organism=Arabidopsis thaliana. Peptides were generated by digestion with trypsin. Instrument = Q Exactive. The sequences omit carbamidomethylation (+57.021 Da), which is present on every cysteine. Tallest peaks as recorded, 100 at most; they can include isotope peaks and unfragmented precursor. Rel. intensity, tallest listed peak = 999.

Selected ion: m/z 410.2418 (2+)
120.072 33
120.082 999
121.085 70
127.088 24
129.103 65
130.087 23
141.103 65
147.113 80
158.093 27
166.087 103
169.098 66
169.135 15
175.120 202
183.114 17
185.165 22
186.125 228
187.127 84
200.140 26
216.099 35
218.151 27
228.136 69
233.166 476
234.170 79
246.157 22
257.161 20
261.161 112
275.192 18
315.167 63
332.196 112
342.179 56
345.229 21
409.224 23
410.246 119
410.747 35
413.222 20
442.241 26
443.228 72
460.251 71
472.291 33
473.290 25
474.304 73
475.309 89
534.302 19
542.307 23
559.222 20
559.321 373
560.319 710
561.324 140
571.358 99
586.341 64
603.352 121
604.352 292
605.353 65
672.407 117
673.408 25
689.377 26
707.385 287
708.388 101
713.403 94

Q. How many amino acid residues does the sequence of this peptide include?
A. Residue count: 7.

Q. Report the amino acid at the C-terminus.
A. Residue: lysine (K).

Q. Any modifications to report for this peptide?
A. No, none.

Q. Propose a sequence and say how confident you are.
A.
1) FLVQNAK	99%

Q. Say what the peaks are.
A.
immonium F 120.082
a2 233.166
y5 559.321
y6 672.407
b2 261.161
y3 332.196
y1 147.113
a2 isotope 234.170
y4-NH3 443.228
y4 460.251
immonium F isotope 121.085
internal-VQ 228.136
y1-H2O 129.103
y3-NH3 315.167
internal-VQN 342.179
y2 218.151
y4-H2O 442.241
y2-H2O 200.140
y6 isotope 673.408
y1-NH3 130.087